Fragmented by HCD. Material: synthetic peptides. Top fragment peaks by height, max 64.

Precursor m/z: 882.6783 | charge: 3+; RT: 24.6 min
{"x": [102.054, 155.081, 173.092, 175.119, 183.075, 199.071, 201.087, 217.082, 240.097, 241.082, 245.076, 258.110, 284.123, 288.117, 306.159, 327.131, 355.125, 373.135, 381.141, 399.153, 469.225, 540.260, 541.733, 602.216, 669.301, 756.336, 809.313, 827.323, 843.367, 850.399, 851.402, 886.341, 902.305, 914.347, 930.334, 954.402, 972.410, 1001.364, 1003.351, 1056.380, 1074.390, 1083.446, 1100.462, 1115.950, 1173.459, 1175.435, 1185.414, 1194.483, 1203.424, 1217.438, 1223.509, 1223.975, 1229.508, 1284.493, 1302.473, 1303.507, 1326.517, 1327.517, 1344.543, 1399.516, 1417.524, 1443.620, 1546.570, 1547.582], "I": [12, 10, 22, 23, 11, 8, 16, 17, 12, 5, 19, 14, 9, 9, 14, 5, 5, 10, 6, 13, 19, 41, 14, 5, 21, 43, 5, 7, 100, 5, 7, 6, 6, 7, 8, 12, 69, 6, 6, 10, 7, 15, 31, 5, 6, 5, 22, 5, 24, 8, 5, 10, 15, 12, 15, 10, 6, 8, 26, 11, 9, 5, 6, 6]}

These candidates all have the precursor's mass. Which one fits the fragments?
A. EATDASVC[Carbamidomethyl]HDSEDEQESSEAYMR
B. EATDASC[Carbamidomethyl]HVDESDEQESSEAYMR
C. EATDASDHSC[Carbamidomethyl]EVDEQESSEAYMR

EATDASDHSC[Carbamidomethyl]EVDEQESSEAYMR, listed as C. b and y ions matched to peaks: 16 for A, 15 for B and 21 for C.

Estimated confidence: 99%
Peak annotations: 175.12 y1+, 306.16 y2+, 469.23 y3+, 540.26 y4+, 669.30 y5+, 756.34 y6+, 843.37 y7+, 972.41 y8+, 1100.46 y9+, 1229.51 y10+, 1344.54 y11+, 1443.62 y12+, 201.09 b2+, 827.32 b8+, 914.35 b9+, 1074.39 b10+, 1203.42 b11+, 602.22 b11++, 1302.47 b12+, 1417.52 b13+, 1546.57 b14+, 954.40 y8-H2O+, 1083.45 y9-NH3+, 541.73 y9-H2O++, 1326.52 y11-H2O+, 1327.52 y11-NH3+, 183.08 b2-H2O+, 284.12 b3-H2O+, 399.15 b4-H2O+, 809.31 b8-H2O+, 1056.38 b10-H2O+, 1185.41 b11-H2O+, 1284.49 b12-H2O+, 1399.52 b13-H2O+, 102.05 a1+, 173.09 a2+, 1175.44 a11+, 199.07 TD-H2O internal, 217.08 TD internal, 240.10 EQ-H2O internal, 245.08 DE internal, 258.11 EQ internal, 288.12 ATD internal, 355.13 DEQ-H2O internal, 373.14 DEQ internal, 1547.58 b14+ isotope